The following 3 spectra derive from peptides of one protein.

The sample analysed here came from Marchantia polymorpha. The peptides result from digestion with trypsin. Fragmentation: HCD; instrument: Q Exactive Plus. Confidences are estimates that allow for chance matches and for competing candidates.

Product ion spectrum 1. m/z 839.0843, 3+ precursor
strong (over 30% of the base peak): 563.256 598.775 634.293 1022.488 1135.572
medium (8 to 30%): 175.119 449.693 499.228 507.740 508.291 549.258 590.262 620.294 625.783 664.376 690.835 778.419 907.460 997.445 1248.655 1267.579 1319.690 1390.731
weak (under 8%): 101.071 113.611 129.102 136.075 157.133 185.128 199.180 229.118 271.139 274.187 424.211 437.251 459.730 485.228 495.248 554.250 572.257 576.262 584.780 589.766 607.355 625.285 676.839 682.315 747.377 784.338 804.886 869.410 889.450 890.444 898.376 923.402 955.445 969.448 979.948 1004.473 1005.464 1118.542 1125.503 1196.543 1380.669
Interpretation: YDHRPDNVQAALLDENGVAYVR
Est. probability: 99%
Fragment annotation: y1 = 175.12 | y2 = 274.19 | y3 = 437.25 | y4 = 508.29 | y5 = 607.36 | y6 = 664.38 | y7 = 778.42 | y8 = 907.46 | y9 = 1022.49 | y10 = 1135.57 | y11 = 1248.66 | y12 = 1319.69 | y13 = 1390.73 | b4 = 572.26 | b6 = 784.34 | b7 = 898.38 | b7^2+ = 449.69 | b8 = 997.45 | b8^2+ = 499.23 | b9 = 1125.50 | b9^2+ = 563.26 | b10 = 1196.54 | b10^2+ = 598.78 | b11 = 1267.58 | b11^2+ = 634.29 | b12 = 1380.67 | b12^2+ = 690.84 | b13^2+ = 747.38 | b14^2+ = 804.89 | b15^2+ = 869.41 | b18^2+ = 1004.47 | y8-H2O = 889.45 | y9-NH3 = 1005.46 | y10-NH3 = 1118.54 | b4-H2O = 554.25 | b10-H2O^2+ = 589.77 | b10-NH3^2+ = 590.26 | b11-H2O^2+ = 625.29 | b11-NH3^2+ = 625.78 | b12-NH3^2+ = 682.32 | a8 = 969.45 | int AL-CO = 157.13 | int AL = 185.13 | int LD = 229.12 | int QAA = 271.14 | immonium Q = 101.07 | immonium Y = 136.08

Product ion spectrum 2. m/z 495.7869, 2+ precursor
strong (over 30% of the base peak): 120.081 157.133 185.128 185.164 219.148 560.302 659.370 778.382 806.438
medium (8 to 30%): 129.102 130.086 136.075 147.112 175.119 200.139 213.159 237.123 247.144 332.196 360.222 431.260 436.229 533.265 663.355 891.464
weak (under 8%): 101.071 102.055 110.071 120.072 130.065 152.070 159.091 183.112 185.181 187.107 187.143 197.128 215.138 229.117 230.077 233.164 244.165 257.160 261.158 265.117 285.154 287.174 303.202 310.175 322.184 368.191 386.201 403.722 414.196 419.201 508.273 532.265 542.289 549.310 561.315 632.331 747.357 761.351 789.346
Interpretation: ALFVEAGGVK
Est. probability: 99%
Fragment annotation: y1 = 147.11 | y3 = 303.20 | y4 = 360.22 | y7 = 659.37 | y8 = 806.44 | y8^2+ = 403.72 | b2 = 185.13 | b3 = 332.20 | b4 = 431.26 | b5 = 560.30 | y1-H2O = 129.10 | y1-NH3 = 130.09 | a2 = 157.13 | int FV-CO = 219.15 | int VE = 229.12 | int LF-CO = 233.16 | int FV = 247.14 | int LF = 261.16 | int AGGV = 285.15 | immonium E = 102.06 | immonium F = 120.08

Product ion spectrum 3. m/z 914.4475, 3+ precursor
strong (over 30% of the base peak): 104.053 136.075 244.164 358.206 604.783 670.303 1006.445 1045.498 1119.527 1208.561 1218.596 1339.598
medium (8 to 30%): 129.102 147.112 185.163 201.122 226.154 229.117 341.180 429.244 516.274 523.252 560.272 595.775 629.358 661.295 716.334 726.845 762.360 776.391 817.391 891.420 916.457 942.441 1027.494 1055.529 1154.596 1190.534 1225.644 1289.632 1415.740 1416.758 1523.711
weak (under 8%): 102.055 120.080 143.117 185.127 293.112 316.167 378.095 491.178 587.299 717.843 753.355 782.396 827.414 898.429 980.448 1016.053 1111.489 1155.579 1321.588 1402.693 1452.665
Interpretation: DITKEETVEYMLAVIDDM(ox)LSANPK
Est. probability: 99%
Fragment annotation: y1 = 147.11 | y2 = 244.16 | y3 = 358.21 | y4 = 429.24 | y5 = 516.27 | y6 = 629.36 | y7 = 776.39 | y8 = 891.42 | y9 = 1006.45 | y10 = 1119.53 | y10^2+ = 560.27 | y11 = 1218.60 | y12 = 1289.63 | b2 = 229.12 | b5 = 587.30 | b6 = 716.33 | b7 = 817.39 | b8 = 916.46 | b9 = 1045.50 | b9^2+ = 523.25 | b10 = 1208.56 | b10^2+ = 604.78 | b11 = 1339.60 | b11^2+ = 670.30 | b12^2+ = 726.85 | b13 = 1523.71 | b13^2+ = 762.36 | y1-H2O = 129.10 | y2-H2O = 226.15 | y3-NH3 = 341.18 | y8-CH4SO = 827.41 | y9-CH4SO = 942.44 | y10-CH4SO = 1055.53 | y11-CH4SO = 1154.60 | b9-H2O = 1027.49 | b10-H2O^2+ = 595.78 | b11-H2O = 1321.59 | b11-H2O^2+ = 661.30 | b12-H2O^2+ = 717.84 | b13-H2O^2+ = 753.36 | a2 = 201.12 | int LA = 185.13 | int EY = 293.11 | int MLA = 316.17 | int DDM(ox) = 378.10 | int IDDM(ox) = 491.18 | immonium E = 102.06 | immonium M = 104.05 | immonium Y = 136.08

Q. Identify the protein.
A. V-type proton ATPase subunit H (AXG93_4201s1610, A0A176WBA2).

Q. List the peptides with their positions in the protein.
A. YDHRPDNVQAALLDENGVAYVR (39-60), DITKEETVEYMLAVIDDMLSANPK (68-91), ALFVEAGGVK (208-217).

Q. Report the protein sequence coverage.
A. Residues covered: 56; residues in the protein: 458; coverage: 12%.